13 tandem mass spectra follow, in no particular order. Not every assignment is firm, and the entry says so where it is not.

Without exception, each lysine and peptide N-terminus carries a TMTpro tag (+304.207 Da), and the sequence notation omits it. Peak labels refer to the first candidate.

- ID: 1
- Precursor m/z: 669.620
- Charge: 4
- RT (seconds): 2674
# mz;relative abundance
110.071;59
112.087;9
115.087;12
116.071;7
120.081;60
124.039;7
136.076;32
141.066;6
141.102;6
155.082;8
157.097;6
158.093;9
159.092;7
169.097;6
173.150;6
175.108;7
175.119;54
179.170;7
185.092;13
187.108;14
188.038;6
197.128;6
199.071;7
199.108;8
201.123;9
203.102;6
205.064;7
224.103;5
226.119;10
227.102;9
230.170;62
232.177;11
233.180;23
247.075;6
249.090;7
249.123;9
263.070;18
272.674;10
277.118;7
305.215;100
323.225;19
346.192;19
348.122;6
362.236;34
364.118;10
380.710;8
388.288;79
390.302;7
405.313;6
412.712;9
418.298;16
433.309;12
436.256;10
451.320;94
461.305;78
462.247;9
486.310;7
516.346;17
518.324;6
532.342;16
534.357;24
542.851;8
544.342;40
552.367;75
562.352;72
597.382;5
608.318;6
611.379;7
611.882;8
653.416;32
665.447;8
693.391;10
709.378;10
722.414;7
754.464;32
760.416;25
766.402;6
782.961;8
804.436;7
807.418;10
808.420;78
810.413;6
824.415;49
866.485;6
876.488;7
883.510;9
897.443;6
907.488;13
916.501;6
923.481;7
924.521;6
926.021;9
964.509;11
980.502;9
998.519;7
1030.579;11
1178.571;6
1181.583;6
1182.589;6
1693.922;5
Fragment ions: 120.081 -> immonium F | 305.215 -> intact tag | 362.236 -> b1 | 364.118 -> internal TM[Oxidation]D | 433.309 -> a2 | 451.320 -> y1 | 461.305 -> b2 | 534.357 -> a3 | 544.342 -> b3-18 | 552.367 -> y2 | 562.352 -> b3 | 653.416 -> y3 | 722.414 -> internal GMTK | 754.464 -> y4 | 760.416 -> b5-64 | 824.415 -> b5 | 866.485 -> y5-17 | 883.510 -> y5 | 916.501 -> b7-64 | 923.481 -> b6 | 980.502 -> b7 | 1030.579 -> y6
Assignment: GVTM[Oxidation]DVGMTKFETTTK as its M+1 isotope (0.65); or GVTMDVGM[Oxidation]TKFETTTK as its M+1 isotope (0.35)
The site of the modification is ambiguous.

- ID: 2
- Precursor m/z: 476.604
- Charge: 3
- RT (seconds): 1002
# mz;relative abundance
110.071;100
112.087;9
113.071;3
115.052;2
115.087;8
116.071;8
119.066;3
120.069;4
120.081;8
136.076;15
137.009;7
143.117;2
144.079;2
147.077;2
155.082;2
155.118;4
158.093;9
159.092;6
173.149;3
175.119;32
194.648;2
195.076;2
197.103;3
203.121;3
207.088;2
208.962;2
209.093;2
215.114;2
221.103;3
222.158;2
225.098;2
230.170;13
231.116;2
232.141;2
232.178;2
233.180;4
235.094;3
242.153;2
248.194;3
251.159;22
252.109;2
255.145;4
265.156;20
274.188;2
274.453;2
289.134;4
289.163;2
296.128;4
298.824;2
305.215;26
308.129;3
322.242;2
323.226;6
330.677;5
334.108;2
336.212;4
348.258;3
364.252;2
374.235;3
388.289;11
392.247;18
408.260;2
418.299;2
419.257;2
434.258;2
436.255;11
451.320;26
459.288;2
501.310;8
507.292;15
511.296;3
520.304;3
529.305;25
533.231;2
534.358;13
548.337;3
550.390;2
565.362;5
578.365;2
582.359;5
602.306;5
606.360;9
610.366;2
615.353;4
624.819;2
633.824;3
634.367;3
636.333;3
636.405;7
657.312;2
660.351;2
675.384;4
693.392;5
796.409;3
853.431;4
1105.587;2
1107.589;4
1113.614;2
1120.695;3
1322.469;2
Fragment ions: 110.071 -> immonium H | 265.156 -> b2^2+ | 305.215 -> intact tag | 330.677 -> b3^2+ | 364.252 -> a1 | 392.247 -> b1 | 451.320 -> y1 | 501.310 -> a2 | 511.296 -> b2-18 | 529.305 -> b2 | 548.337 -> y2-17 | 565.362 -> y2 | 636.405 -> y3 | 660.351 -> b3
Assignment: SHMMANK as its M+1 isotope (0.90)
Elemental formula: C48[13C]14H105N13[15N]4O16S2 | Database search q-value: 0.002

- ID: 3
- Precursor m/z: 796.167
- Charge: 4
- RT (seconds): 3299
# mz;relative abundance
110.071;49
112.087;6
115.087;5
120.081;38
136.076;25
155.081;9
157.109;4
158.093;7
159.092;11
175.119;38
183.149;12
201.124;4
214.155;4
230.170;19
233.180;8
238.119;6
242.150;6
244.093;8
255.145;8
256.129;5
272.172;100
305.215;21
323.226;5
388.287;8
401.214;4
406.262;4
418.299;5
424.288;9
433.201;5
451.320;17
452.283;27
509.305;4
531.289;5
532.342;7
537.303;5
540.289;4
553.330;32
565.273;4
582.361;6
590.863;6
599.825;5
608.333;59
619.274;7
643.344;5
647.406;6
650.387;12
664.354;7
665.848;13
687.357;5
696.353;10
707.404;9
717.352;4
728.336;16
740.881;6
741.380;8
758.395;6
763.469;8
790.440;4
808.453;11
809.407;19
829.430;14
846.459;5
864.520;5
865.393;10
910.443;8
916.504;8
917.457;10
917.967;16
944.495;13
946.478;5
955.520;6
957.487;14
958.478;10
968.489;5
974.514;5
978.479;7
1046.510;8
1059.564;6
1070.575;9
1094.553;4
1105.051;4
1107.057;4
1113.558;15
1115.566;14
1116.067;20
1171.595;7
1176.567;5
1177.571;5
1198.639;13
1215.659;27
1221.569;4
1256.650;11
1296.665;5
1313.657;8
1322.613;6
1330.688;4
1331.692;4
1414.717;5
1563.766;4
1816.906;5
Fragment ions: 110.071 -> immonium H | 112.087 -> immonium R-17 | 136.076 -> immonium Y | 157.109 -> y1-18 | 158.093 -> y1-17 | 175.119 -> y1 | 305.215 -> intact tag | 418.299 -> b1 | 531.289 -> y4 | 532.342 -> b2 | 717.352 -> y6 | 740.881 -> b10^2+ | 741.380 -> b10^2+ 13C | 809.407 -> b11^2+ | 1046.510 -> y9 | 1059.564 -> b16-17^2+ | 1256.650 -> y11
Assignment: LNYQTPGMRDHPPIPITDLADNIER as its M+1 isotope (0.90)
Elemental formula: C133[13C]7H223N37[15N]2O43S | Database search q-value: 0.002

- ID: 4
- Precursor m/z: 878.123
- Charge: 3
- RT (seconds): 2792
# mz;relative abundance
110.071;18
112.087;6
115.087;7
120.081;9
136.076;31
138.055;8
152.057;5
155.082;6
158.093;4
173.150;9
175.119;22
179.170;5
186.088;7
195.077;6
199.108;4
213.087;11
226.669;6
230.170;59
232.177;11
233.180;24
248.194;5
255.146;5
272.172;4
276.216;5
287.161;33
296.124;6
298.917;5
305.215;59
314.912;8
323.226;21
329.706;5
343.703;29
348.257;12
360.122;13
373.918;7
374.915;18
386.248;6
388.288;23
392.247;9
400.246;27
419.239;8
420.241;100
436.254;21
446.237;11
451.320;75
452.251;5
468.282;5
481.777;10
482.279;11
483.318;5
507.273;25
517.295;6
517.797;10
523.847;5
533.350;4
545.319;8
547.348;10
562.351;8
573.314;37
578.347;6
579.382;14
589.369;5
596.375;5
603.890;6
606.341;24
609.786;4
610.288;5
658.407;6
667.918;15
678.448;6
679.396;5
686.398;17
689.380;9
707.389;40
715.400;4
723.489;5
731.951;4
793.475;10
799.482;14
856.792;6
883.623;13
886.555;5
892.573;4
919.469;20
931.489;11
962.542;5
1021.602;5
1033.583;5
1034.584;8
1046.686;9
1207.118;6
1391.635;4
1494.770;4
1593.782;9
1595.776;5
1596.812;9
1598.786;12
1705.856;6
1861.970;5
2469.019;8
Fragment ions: 110.071 -> immonium H | 136.076 -> immonium Y | 287.161 -> b2^2+ | 305.215 -> intact tag | 343.703 -> b3^2+ | 400.246 -> b4^2+ | 436.254 -> b1 | 451.320 -> y1 | 481.777 -> b5^2+ | 482.279 -> b5^2+ 13C | 517.295 -> b6^2+ | 517.797 -> b6^2+ 13C | 545.319 -> a2 | 562.351 -> y2-17 | 573.314 -> b2 | 579.382 -> y2 | 658.407 -> a3 | 678.448 -> y3 | 686.398 -> b3 | 793.475 -> y4 | 799.482 -> b4 | 962.542 -> b5 | 1033.583 -> b6 | 1034.584 -> b6 13C
Assignment: MHLLYAVQGQM[Oxidation]DEDVQK as its M+3 isotope (0.75); or MHLLYAVQ[Deamidated]GQM[Oxidation]DEDVQK as its M+2 isotope (0.10); or MHLLYAVQGQ[Deamidated]M[Oxidation]DEDVQK as its M+2 isotope (0.10)
Either deamidation, or the instrument picked a heavier isotope.

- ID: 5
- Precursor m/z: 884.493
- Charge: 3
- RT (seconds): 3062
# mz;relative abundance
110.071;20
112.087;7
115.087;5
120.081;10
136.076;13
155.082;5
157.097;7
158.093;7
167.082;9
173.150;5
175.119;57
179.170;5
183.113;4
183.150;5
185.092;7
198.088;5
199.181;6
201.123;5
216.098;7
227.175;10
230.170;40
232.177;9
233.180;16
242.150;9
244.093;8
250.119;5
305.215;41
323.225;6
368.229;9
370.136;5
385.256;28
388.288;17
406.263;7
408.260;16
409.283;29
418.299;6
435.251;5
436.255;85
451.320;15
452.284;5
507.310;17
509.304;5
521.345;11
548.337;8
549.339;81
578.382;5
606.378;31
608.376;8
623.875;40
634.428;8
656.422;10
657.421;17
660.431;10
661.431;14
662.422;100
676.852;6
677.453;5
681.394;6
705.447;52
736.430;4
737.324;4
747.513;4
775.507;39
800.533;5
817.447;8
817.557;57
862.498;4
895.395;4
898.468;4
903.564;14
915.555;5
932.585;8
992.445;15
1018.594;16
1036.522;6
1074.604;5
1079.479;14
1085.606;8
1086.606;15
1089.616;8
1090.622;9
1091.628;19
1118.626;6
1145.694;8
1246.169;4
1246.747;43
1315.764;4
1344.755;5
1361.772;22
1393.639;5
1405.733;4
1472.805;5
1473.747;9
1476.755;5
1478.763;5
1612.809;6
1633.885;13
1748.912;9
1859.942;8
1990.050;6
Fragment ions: 112.087 -> immonium R-17 | 158.093 -> y1-17 | 175.119 -> y1 | 198.088 -> internal SQ-18 | 199.181 -> internal IL-28 | 216.098 -> internal SQ | 227.175 -> internal IL | 242.150 -> internal IQ | 244.093 -> internal QD | 305.215 -> intact tag | 368.229 -> y3-17 | 385.256 -> y3 | 408.260 -> a1 | 409.283 -> y4^2+ | 436.255 -> b1 | 521.345 -> a2 | 548.337 -> internal DK | 549.339 -> b2 | 623.875 -> y8^2+ | 634.428 -> a3 | 662.422 -> b3 | 681.394 -> y9^2+ | 747.513 -> a4 | 775.507 -> b4 | 800.533 -> y4-17 | 817.447 -> y12^2+ | 817.557 -> y4 | 903.564 -> b5 | 915.555 -> y5-17 | 932.585 -> y5 | 1018.594 -> b6 | 1145.694 -> y7 | 1246.747 -> y8 | 1344.755 -> y9-17 | 1361.772 -> y9 | 1405.733 -> b10 | 1472.805 -> y10-17 | 1633.885 -> y12 | 1748.912 -> y13 | 1859.942 -> y14-17 | 1990.050 -> y15
Assignment: MILIQDGSQN[Deamidated]TNVDKPLR (0.99)
Elemental formula: C102[13C]14H197N27[15N]4O36S | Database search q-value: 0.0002

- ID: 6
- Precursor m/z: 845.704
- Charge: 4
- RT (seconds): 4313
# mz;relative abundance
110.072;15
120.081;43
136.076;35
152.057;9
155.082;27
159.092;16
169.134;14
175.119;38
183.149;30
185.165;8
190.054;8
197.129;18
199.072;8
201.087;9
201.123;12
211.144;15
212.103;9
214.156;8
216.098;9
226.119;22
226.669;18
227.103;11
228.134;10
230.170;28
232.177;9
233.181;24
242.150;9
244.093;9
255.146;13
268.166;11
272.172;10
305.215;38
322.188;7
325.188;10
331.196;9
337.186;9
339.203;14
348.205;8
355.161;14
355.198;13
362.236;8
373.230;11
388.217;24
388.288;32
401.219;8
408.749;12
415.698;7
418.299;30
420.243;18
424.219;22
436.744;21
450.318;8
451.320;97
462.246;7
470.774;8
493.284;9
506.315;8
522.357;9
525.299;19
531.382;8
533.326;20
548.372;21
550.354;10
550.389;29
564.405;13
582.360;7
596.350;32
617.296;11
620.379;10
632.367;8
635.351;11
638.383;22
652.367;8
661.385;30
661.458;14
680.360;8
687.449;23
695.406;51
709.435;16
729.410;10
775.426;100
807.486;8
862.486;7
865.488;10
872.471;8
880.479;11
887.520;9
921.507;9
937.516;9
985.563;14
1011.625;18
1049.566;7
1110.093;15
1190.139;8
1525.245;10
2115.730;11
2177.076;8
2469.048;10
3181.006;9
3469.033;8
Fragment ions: 110.072 -> immonium H | 159.092 -> immonium W | 268.166 -> internal APV | 305.215 -> intact tag | 325.188 -> internal NPI | 420.243 -> b1 | 451.320 -> y1 | 462.246 -> internal PVQH | 506.315 -> y6^2+ | 533.326 -> b2 | 550.389 -> y2 | 661.385 -> b3 | 680.360 -> y21^4+ | 687.449 -> y3 | 775.426 -> b4 | 872.471 -> b5 | 985.563 -> b6 | 1011.625 -> y6
Assignment: DLQNPIIVQLCDQWDNPAPVQHVK as its M+1 isotope (0.45); or DLQNPIIVQLCDQWDN[Deamidated]PAPVQHVK (0.20); or DLQNPIIVQ[Deamidated]LCDQWDNPAPVQHVK (0.10); or DLQNPIIVQLCDQ[Deamidated]WDNPAPVQHVK (0.10)
Either deamidation, or the instrument picked a heavier isotope.

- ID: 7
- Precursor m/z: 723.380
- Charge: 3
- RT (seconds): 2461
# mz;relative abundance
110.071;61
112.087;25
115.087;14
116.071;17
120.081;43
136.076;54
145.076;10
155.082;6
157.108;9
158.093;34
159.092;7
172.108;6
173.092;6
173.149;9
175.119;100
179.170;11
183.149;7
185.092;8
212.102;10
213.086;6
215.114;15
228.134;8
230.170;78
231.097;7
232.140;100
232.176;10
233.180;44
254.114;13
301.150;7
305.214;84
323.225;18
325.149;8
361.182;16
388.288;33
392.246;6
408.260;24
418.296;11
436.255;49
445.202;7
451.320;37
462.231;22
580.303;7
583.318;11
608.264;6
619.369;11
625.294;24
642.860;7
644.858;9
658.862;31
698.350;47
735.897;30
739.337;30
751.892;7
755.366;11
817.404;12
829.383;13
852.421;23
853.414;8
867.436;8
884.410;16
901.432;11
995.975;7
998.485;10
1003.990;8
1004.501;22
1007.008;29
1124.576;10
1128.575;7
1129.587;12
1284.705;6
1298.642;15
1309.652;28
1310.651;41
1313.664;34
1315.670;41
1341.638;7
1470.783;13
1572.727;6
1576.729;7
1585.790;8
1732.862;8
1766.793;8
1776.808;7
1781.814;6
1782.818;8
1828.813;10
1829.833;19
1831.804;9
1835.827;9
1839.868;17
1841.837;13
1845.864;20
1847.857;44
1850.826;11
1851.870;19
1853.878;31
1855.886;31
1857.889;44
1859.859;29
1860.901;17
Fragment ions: 112.087 -> immonium R-17 | 120.081 -> immonium F | 136.076 -> immonium Y | 157.108 -> y1-18 | 158.093 -> y1-17 | 175.119 -> y1 | 215.114 -> y2-17 | 232.140 -> y2 | 305.214 -> intact tag | 361.182 -> y3 | 408.260 -> a1 | 436.255 -> b1 | 445.202 -> y4-17 | 462.231 -> y4 | 583.318 -> b2 | 608.264 -> y5-17 | 619.369 -> internal GEK | 625.294 -> y5 | 642.860 -> y8^2+ | 658.862 -> b6^2+ | 698.350 -> b3 | 735.897 -> y10^2+ | 739.337 -> y6 | 755.366 -> b4 | 852.421 -> y7 | 884.410 -> b5 | 1470.783 -> y10
Assignment: MFN[Deamidated]GEKINYTEGR (0.99)
Elemental formula: C83[13C]14H152N20[15N]4O29S | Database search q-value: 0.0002

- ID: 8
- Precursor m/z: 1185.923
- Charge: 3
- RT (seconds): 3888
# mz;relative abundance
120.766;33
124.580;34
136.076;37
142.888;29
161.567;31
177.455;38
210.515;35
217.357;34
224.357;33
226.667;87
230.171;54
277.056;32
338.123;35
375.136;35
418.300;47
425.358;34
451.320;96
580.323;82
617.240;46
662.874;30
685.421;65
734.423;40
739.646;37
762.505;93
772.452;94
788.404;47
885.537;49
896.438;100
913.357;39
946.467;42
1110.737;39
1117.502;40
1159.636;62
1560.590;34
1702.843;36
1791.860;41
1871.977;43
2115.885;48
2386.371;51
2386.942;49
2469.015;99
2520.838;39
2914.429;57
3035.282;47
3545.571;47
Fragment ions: 136.076 -> immonium Y | 375.136 -> internal MNE | 418.300 -> b1 | 451.320 -> y1 | 580.323 -> b7^2+ | 685.421 -> y3 | 772.452 -> y4 | 788.404 -> b11^2+ | 885.537 -> y5 | 896.438 -> b13^2+ | 1159.636 -> b7 | 1791.860 -> b13
Assignment: LLDRNQDATEDTDVQNMNEYLSSFK as its M+1 isotope (0.75); or LLDRNQDATEDTDVQNMN[Deamidated]EYLSSFK (0.05); or LLDRNQDATEDTDVQN[Deamidated]MNEYLSSFK (0.05)
Either deamidation, or the instrument picked a heavier isotope.

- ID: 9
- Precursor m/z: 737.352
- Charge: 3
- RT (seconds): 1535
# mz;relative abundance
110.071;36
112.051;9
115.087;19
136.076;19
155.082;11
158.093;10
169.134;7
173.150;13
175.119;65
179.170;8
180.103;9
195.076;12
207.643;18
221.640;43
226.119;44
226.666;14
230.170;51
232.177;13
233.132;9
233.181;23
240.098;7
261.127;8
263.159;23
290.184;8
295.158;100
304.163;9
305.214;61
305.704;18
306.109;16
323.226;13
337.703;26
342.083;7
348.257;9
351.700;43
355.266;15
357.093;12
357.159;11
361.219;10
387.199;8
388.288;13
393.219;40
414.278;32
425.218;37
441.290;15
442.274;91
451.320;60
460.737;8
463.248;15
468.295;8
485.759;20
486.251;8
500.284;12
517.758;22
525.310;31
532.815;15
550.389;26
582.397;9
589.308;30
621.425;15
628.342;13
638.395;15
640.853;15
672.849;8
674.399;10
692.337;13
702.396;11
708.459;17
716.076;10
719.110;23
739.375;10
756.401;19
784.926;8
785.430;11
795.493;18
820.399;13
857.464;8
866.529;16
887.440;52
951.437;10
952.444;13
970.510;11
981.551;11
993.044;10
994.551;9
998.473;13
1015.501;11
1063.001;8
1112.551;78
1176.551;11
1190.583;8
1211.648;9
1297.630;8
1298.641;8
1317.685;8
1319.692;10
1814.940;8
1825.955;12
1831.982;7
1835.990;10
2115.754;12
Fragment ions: 110.071 -> immonium H | 158.093 -> y1-17 | 175.119 -> y1 | 221.640 -> b1^2+ | 304.163 -> y2 | 305.214 -> intact tag | 357.159 -> internal PQM | 387.199 -> y3-64 | 414.278 -> a1 | 425.218 -> b4^2+ | 442.274 -> b1 | 460.737 -> b5^2+ | 500.284 -> y4-64 | 517.758 -> b6^2+ | 628.342 -> y5-64 | 692.337 -> y5 | 756.401 -> y6-64 | 820.399 -> y6 | 887.440 -> y7-64 | 951.437 -> y7 | 1015.501 -> y8-64 | 1112.551 -> y9-64 | 1176.551 -> y9 | 1297.630 -> y11-64 | 1298.641 -> y11-64 13C
Assignment: HMIM[Dioxidation]ANPQMQQLM[Oxidation]ER (0.80); or HM[Dioxidation]IMANPQMQQLM[Oxidation]ER (0.10)
The site of the modification is ambiguous.

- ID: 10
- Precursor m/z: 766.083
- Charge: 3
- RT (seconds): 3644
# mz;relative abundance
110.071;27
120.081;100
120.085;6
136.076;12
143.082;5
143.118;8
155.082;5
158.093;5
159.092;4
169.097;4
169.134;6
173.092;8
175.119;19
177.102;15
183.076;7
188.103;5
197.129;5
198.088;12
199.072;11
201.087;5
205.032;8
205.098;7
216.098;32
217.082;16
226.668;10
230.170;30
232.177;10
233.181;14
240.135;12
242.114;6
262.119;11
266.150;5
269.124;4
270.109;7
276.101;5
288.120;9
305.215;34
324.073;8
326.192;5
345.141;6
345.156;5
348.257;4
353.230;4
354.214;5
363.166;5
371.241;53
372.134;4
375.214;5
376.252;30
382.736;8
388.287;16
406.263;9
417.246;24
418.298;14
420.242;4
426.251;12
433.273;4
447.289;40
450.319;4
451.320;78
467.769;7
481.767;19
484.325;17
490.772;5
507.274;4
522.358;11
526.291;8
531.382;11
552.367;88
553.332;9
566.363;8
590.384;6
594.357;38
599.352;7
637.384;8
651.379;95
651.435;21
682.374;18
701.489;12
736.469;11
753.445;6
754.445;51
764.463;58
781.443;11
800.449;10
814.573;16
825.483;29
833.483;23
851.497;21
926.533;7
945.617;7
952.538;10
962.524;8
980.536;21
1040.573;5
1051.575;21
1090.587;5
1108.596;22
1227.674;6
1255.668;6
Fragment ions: 120.081 -> immonium F | 155.082 -> internal TA-18 | 173.092 -> internal TA | 177.102 -> internal FG-28 | 183.076 -> internal EA-18 | 188.103 -> internal NT-28 | 198.088 -> internal NT-18 | 199.072 -> internal SE-18 | 201.087 -> internal EA | 205.098 -> internal FG | 216.098 -> internal NT | 217.082 -> internal SE | 262.119 -> internal FN | 270.109 -> internal SEA-18 | 276.101 -> internal TAC | 288.120 -> internal SEA | 305.215 -> intact tag | 345.141 -> internal SEAG | 345.156 -> internal FNT-18 | 348.257 -> a1 | 363.166 -> internal FNT | 376.252 -> b1 | 447.289 -> b2 | 451.320 -> y1 | 552.367 -> y2 | 566.363 -> a3 | 594.357 -> b3 | 651.379 -> b4 | 651.435 -> y3 | 736.469 -> a5 | 754.445 -> y4 | 764.463 -> b5 | 825.483 -> y5 | 833.483 -> b6-18 | 851.497 -> b6 | 926.533 -> y6 | 952.538 -> a7 | 962.524 -> b7-18 | 980.536 -> b7 | 1040.573 -> y7 | 1051.575 -> b8 | 1090.587 -> b9-18 | 1108.596 -> b9 | 1227.674 -> a10 | 1255.668 -> b10
Assignment: AAFGLSEAGFNTACVTK as its M+1 isotope (0.99)
Elemental formula: C90[13C]14H165N21[15N]4O30S | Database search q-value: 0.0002

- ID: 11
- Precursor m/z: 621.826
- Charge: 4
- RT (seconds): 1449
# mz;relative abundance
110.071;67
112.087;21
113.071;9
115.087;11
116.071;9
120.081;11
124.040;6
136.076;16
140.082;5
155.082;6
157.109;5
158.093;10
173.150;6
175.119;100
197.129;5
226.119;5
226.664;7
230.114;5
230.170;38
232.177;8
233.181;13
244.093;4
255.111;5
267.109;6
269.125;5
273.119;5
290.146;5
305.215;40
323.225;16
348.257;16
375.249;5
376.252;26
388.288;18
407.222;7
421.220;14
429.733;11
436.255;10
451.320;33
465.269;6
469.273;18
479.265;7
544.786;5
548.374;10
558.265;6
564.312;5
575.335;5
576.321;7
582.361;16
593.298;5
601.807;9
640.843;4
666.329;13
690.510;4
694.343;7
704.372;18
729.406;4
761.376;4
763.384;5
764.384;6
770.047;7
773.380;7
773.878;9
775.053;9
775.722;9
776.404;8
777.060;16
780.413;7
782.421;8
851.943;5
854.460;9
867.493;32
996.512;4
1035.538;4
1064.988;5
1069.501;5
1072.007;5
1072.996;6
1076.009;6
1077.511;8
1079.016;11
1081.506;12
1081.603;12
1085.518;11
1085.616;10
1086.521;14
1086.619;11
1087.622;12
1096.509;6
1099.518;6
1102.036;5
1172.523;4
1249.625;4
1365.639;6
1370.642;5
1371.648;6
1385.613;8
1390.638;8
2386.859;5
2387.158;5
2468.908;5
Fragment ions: 110.071 -> immonium H | 112.087 -> immonium R-17 | 157.109 -> y1-18 | 158.093 -> y1-17 | 175.119 -> y1 | 273.119 -> y2-17 | 290.146 -> y2 | 305.215 -> intact tag | 421.220 -> b4-17^2+ | 429.733 -> b4^2+ | 436.255 -> b1 | 469.273 -> y5^2+ | 479.265 -> b5^2+ | 544.786 -> b6^2+ | 575.335 -> b2-17 | 576.321 -> y7^2+ | 593.298 -> b7-17^2+ | 601.807 -> b7^2+ | 640.843 -> y8^2+ | 666.329 -> b8^2+ | 704.372 -> b3-17 | 763.384 -> y10^2+ | 773.380 -> b10^2+ | 773.878 -> b10^2+ 13C | 1035.538 -> y6-17
Assignment: MREHVMNEVDTNKDR as its M+2 isotope (0.99)
Elemental formula: C90[13C]14H174N28[15N]4O33S2 | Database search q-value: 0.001

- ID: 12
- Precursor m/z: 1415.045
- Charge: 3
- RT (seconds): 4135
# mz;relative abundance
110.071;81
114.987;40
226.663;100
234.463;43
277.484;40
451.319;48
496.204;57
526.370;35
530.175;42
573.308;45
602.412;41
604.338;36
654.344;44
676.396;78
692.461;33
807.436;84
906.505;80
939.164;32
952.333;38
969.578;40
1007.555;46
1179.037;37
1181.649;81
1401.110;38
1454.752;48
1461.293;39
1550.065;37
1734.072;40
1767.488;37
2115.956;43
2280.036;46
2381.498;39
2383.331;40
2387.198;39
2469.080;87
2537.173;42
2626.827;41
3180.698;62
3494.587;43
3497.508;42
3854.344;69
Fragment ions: 110.071 -> immonium H | 451.319 -> y1 | 496.204 -> internal PPDDA | 530.175 -> internal PSDDD | 654.344 -> b9^2+ | 676.396 -> b4 | 692.461 -> y3 | 807.436 -> b5 | 906.505 -> b6 | 969.578 -> y5 | 1007.555 -> b7 | 1181.649 -> y7 | 1454.752 -> b10
Assignment: GTNVMVTHYFLPPDDAVPSDDDLGTVPDYNQLK as its M+1 isotope (0.90)
Elemental formula: C177[13C]14H291N41[15N]4O61S | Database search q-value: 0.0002

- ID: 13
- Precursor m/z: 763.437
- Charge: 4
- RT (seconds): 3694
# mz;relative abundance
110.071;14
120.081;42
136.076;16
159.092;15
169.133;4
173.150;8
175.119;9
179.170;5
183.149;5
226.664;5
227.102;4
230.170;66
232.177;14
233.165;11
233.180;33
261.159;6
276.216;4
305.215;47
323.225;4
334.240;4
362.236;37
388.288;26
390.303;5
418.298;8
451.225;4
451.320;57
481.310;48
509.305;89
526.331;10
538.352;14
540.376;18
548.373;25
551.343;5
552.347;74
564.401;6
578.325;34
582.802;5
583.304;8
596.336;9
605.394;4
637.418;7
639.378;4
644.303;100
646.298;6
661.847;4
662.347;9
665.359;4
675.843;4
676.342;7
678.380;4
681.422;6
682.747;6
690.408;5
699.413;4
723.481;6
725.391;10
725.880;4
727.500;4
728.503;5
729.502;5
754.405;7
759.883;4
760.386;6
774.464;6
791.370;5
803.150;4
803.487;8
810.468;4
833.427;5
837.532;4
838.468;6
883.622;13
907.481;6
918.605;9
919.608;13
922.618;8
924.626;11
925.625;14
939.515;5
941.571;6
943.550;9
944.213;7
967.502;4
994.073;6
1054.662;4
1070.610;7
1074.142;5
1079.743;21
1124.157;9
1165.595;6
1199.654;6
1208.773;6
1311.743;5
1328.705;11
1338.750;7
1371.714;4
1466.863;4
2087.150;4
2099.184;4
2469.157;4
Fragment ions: 120.081 -> immonium F | 305.215 -> intact tag | 334.240 -> a1 | 362.236 -> b1 | 451.320 -> y1 | 481.310 -> a2 | 509.305 -> b2 | 540.376 -> y4^2+ | 644.303 -> b3 | 681.422 -> internal TFK | 682.747 -> y9^3+ | 791.370 -> b4 | 803.150 -> y12^3+ | 803.487 -> y12^3+ 13C | 810.468 -> internal TFKE | 838.468 -> internal FKEE | 883.622 -> y2 | 941.571 -> y8-17^2+ | 1074.142 -> y10^2+ | 1079.743 -> y4 | 1466.863 -> y7
Assignment: GFC[Dioxidation]FITFKEEEPVKK (0.90)
Elemental formula: C117[13C]28H228N22[15N]8O37S | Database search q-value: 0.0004

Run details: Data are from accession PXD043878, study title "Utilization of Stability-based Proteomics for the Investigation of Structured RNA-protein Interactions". Sample from Homo sapiens. Conditions of this sample: strain: LNCaP; material: nuclear lysate. For digestion, trypsin was used. The instrument in this experiment was Orbitrap Exploris 480; ions were fragmented by HCD.